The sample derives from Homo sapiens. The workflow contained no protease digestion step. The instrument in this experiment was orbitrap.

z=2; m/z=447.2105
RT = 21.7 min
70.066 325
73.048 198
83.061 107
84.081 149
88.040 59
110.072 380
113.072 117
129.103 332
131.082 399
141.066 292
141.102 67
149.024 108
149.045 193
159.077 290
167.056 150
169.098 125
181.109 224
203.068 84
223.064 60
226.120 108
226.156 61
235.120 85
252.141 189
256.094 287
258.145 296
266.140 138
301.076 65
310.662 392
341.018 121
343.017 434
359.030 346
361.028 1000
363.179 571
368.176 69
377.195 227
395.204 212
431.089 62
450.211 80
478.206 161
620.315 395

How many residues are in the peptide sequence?
9 residues long.

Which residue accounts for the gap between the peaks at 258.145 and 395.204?
The gap amounts to 137.059; the matching residue is histidine (H) at residue mass 137.059.

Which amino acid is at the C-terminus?
Alanine, A.

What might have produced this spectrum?
ASDPQHPAA (confidence 99%)

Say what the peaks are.
P immonium: 70.066
D immonium: 88.040
H immonium: 110.072
a2: 131.082
b2-H2O: 141.066
b2: 159.077
b3-H2O: 256.094
y3: 258.145
y6(2+): 310.662
int PQH: 363.179
y7(2+): 368.176
y4-H2O: 377.195
y4: 395.204
int DPQH: 478.206
y6: 620.315

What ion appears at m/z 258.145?
The peak at m/z 258.145 is assigned to y3, which represents the last 3 residues (PAA), charge 1+.

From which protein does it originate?
Synaptic vesicle membrane protein VAT-1 homolog (VAT1, Q99536), residues 26 to 34.